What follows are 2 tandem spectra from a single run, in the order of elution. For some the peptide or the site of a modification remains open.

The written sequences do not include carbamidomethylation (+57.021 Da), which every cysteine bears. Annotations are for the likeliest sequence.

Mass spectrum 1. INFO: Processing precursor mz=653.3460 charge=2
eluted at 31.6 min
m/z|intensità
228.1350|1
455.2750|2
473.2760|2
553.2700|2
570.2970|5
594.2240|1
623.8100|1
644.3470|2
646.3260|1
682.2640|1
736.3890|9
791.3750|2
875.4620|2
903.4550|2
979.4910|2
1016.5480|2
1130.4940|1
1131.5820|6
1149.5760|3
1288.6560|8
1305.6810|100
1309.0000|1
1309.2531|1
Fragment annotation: no assignments
Top candidate: no peptide assigned

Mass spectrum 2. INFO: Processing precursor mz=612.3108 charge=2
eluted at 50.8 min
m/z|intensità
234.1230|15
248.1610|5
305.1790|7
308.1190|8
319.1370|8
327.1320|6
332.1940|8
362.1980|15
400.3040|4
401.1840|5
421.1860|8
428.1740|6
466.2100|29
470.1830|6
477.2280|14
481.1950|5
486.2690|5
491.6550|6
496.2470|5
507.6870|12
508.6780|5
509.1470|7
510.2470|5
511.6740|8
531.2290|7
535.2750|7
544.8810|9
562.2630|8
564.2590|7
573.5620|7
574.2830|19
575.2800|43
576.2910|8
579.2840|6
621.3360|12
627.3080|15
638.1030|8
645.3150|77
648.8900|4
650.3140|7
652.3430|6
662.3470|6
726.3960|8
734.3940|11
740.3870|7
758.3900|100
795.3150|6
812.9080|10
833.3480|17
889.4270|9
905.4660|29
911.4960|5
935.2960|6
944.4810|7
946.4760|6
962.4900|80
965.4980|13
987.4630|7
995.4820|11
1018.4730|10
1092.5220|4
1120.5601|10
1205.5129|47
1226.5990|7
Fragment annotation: no assignments
Top candidate: no reliable match

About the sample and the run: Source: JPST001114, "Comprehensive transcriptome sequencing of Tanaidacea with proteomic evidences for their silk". Origin (species): Zeuxo ezoensis. Transcriptomes of 23 tanaidacean crustaceans were sequenced to find silk genes, and the silk of Zeuxo ezoensis was analysed by proteomics to confirm the silk proteins. The MS part consists of one blank and five silk protein samples. Proteins were subjected to digestion with trypsin. Data acquired on timsTOF Pro.